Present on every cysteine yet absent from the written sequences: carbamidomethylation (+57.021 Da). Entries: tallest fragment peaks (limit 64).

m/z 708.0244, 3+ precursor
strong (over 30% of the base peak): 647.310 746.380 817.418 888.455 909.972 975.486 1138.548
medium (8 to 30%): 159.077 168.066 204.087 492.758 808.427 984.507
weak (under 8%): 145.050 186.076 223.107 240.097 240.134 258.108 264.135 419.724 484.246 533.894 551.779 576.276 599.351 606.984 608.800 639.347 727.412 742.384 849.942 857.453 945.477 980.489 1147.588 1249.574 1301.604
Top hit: KEKAAAQEQYSAAVARGESAG (prob. 0.90)
Theoretical neutral mass: 2121.0451 Da
Matched intensity: 72%
Bonds covered: 9 of 20
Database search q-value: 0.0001
Protein: Inter-alpha-trypsin inhibitor heavy chain H4 (ITIH4, Q3T052)
Location: 97-117
Protein's organism: Bos taurus
Order not shown by the fragments: K1-A6, E8-Q9, R16-G21
Fragment ions:
  159.077 int. SA
  240.097 int. QE-18
  240.134 b2-18
  258.108 int. QE
  419.724 b8-18^2
  484.246 b9-17^2
  492.758 b9^2
  576.276 y6
  599.351 b6
  608.800 b11-18^2
  647.310 y7
  727.412 b7
  746.380 y8
  817.418 y9
  888.455 y10
  975.486 y11
  984.507 b9
  1138.548 y12
  1147.588 b10
  1249.574 y13-17

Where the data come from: No protease was added before measurement. Acquired on Q Exactive.